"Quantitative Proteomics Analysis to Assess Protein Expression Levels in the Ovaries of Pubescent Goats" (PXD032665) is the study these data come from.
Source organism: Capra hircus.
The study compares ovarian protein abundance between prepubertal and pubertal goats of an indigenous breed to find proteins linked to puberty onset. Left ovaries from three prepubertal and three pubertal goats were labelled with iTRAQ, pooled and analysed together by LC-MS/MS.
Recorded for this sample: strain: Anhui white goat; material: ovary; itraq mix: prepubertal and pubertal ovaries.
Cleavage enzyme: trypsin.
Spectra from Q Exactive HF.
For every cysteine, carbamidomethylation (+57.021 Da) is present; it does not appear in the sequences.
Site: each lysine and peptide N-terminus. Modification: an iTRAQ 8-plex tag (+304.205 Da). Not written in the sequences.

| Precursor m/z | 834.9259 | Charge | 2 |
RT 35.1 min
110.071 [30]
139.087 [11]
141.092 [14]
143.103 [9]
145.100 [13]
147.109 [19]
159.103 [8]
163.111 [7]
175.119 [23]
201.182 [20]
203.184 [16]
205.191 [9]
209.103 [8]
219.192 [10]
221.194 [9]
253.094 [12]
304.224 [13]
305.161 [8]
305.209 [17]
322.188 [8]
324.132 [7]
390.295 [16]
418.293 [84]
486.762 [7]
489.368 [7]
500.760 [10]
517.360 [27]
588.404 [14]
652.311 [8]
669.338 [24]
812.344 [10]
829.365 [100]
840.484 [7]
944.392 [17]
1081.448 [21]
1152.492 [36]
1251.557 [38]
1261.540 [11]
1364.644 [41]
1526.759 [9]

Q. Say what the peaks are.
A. 175.12 = y1; 322.19 = y2; 669.34 = y5; 829.37 = y6; 944.39 = y7; 1081.45 = y8; 1152.49 = y9; 1251.56 = y10; 418.29 = b1; 517.36 = b2; 588.40 = b3; 840.48 = b5; 500.76 = b6²⁺; 305.16 = y2-NH3; 652.31 = y5-NH3; 812.34 = y6-NH3; 390.30 = a1; 489.37 = a2; 209.10 = internal AH; 253.09 = internal HD; 324.13 = internal AHD; 110.07 = immonium H

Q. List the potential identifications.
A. LVAHDCPSYFR (confidence 99%)

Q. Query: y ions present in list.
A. y1, y2, y5, y6, y7, y8, y9 and y10.

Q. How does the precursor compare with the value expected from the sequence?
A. A theoretical m/z of 834.9271 puts the error at -1.4 ppm.